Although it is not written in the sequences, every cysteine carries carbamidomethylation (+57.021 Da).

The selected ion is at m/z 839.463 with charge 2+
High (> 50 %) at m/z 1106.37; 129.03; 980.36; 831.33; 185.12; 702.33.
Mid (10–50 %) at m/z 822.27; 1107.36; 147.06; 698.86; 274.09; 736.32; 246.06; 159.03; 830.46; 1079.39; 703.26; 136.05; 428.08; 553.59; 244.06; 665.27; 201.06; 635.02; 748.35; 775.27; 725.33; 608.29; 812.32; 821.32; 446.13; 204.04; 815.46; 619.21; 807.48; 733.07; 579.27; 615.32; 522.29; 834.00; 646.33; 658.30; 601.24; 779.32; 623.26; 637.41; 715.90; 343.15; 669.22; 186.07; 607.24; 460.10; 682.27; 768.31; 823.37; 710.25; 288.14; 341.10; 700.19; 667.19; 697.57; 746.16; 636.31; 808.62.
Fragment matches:
y1+ 147.06
y6+ 615.32
y7+ 702.33
y8+ 815.46
y10+ 1106.37
b3+ 343.15
b12++ 667.19
y1-H2O+ 129.03
parent-H2O++ 830.46
imm(Y) 136.05
y10+ isotope 1107.36
Hits:
1) INDKTYQISLGVQAK (0.95)
Molecular formula: C74H124N20O24
Calculated mass: 1676.9097 Da
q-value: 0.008
Protein match: Tropomyosin (A0A913X382)
Residues: 60-74
Stretches of unproven order: I1-D3, K4-T5, Y6-Q7, L10-V12, Q13-A14

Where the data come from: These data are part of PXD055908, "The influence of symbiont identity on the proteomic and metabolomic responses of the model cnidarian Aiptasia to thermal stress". The sample analysed here came from Exaiptasia diaphana. Sample conditions: material: host tissue fraction (symbionts removed). The enzyme used for digestion was trypsin. Peptides were fragmented with HCD and the spectra were recorded on Orbitrap Fusion Lumos. Fragment masses are of low resolution, good to about 0.5 m/z.